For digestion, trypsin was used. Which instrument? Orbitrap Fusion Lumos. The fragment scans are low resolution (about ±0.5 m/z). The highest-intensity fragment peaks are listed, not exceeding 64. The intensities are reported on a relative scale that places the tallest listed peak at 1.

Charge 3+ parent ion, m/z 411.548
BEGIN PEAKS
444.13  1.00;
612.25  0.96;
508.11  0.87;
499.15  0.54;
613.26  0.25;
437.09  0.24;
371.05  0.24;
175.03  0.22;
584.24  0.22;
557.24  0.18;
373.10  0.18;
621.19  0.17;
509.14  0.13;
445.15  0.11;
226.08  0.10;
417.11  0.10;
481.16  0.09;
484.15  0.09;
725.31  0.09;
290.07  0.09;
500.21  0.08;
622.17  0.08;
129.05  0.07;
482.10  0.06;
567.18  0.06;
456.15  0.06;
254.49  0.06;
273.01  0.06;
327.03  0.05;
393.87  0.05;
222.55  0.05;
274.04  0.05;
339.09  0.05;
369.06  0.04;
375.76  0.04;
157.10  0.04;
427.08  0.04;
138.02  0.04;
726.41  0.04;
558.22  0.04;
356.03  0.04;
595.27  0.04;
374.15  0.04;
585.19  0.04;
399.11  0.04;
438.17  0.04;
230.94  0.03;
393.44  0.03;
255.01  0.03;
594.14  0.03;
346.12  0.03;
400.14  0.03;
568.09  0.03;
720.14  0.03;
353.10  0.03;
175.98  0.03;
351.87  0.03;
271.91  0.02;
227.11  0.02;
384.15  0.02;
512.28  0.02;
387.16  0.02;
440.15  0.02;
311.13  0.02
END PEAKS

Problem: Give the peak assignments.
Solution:
| m/z | ion |
|---|---|
| 175.03 | y1+ +R |
| 290.07 | y2+ +D |
| 437.09 | y3+ +M[Oxidation] |
| 508.11 | y4+ +A |
| 621.19 | y5+ +L |
| 311.13 | y5++ |
| 226.08 | b2+ +KP |
| 327.03 | b3+ +T |
| 384.15 | b4+ +G |
| 499.15 | b5+ +D |
| 612.25 | b6+ +I |
| 725.31 | b7+ +L |
| 273.01 | y2-NH3+ |
| 481.16 | b5-H2O+ |
| 438.17 | y3+ isotope |
| 500.21 | b5+ isotope |
| 509.14 | y4+ isotope |
| 613.26 | b6+ isotope |
| 622.17 | y5+ isotope |
| 726.41 | b7+ isotope |

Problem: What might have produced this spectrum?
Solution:
- KPTGDILAM[Oxidation]DR | firm, 99%

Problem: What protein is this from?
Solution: Fructose-bisphosphate aldolase, chromosomal (cbbAC, Q59100), residues 206 to 216.